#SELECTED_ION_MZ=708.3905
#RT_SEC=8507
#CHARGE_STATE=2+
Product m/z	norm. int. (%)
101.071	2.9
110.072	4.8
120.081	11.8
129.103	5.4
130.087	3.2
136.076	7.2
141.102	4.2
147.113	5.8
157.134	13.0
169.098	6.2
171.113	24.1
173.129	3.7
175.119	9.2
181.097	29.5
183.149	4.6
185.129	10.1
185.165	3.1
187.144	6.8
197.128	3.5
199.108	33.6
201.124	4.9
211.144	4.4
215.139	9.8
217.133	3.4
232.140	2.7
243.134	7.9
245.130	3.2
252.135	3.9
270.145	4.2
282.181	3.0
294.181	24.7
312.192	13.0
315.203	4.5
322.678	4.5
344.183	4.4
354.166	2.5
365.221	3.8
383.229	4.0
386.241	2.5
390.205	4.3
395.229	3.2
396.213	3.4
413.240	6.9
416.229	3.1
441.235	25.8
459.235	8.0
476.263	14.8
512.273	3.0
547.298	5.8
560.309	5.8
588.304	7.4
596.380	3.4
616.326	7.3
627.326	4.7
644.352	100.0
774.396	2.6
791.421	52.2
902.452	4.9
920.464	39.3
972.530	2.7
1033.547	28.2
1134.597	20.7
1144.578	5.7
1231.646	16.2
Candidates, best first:
1. IAPTLEFPAPFGR | almost certain
Mods: none | Formula: C68H102N16O17 | Monoisotopic mass: 1414.7609 Da | Precursor error: +3.9 ppm | Intensity explained: 86% | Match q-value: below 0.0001 | Protein: ATP-citrate synthase (acly-2, P90731) | Species: Caenorhabditis elegans | Measured neutral mass: 1414.766 Da
Annotated peaks: 175.119 is y1+, 232.140 is y2+, 476.263 is y4+, 547.298 is y5+, 644.352 is y6+, 322.678 is y6++, 791.421 is y7+, 396.213 is y7++, 920.464 is y8+, 1033.547 is y9+, 1134.597 is y10+, 1231.646 is y11+, 616.326 is y11++, 185.129 is b2+, 282.181 is b3+, 383.229 is b4+, 459.235 is y4-NH3+, 627.326 is y6-NH3+, 774.396 is y7-NH3+, 902.452 is y8-H2O+, 365.221 is b4-H2O+, 157.134 is a2+, 141.102 is internal-AP-CO, 169.098 is internal-AP, 171.113 is internal-PT-CO, 181.097 is internal-PT-H2O, 187.144 is internal-TL-CO, 197.128 is internal-TL-H2O, 199.108 is internal-PT, 215.139 is internal-TL, 217.133 is internal-FP-CO, 243.134 is internal-LE, 245.130 is internal-FP, 252.135 is internal-APT-H2O, 270.145 is internal-APT, 294.181 is internal-PTL-H2O, 312.192 is internal-PTL, 344.183 is internal-TLE, 390.205 is internal-LEF, 441.235 is internal-PTLE, 588.304 is internal-PTLEF, 120.081 is imm F

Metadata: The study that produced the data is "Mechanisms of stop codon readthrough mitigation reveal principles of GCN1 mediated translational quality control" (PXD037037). Species in the dataset: Caenorhabditis elegans and Homo sapiens. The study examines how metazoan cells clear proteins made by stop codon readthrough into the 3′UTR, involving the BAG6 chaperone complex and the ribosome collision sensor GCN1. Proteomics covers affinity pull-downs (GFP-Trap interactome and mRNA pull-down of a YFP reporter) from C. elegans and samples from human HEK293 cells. Proteolytic enzyme: trypsin. Spectra were acquired by HCD fragmentation; the instrument was Q Exactive HF.